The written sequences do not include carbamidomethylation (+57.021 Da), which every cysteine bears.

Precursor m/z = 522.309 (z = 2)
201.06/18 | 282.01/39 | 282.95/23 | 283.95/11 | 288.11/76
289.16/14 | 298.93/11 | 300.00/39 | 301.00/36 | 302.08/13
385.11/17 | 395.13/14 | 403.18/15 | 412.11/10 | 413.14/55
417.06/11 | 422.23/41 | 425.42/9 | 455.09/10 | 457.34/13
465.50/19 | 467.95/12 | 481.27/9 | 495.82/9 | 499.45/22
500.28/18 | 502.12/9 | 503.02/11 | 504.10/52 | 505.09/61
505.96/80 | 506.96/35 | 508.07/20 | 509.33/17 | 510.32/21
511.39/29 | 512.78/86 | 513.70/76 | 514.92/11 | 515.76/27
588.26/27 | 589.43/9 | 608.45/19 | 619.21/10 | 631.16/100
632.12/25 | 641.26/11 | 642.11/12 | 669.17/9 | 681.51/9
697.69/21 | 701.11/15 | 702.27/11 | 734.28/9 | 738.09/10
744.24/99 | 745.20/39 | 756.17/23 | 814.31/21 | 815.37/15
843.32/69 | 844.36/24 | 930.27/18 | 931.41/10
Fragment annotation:
- 288.11: y2 +IR
- 403.18: y3 +D
- 631.16: y5 +LD
- 744.24: y6 +L
- 843.32: y7 +V
- 422.23: y7^2
- 930.27: y8 +S
- 201.06: b2 +IS
- 300.00: b3 +V
- 413.14: b4 +L
- 641.26: b6 +LD
- 756.17: b7 +D
- 282.01: b3-H2O
- 395.13: b4-H2O
- 385.11: y3-H2O or a4
- 632.12: y5 M+1
- 745.20: y6 M+1
- 844.36: y7 M+1
- 931.41: y8 M+1
Suggested sequence: ISVLLDDIR (confidence 99%)
Modified residues: none | Elemental formula: C46H82N12O15 | Species: Ceratopteris richardii | Order not fixed by the main ion series: L5-D6, I8-R9

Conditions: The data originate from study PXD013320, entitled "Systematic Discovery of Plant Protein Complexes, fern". Organism: Ceratopteris richardii. Sample conditions: run type: fraction series; material: frond extract; extract: native extract, size exclusion chromatography. Peptides were generated by digestion with trypsin. Acquired on Orbitrap Fusion. Fragment m/z values are accurate only to about 0.5.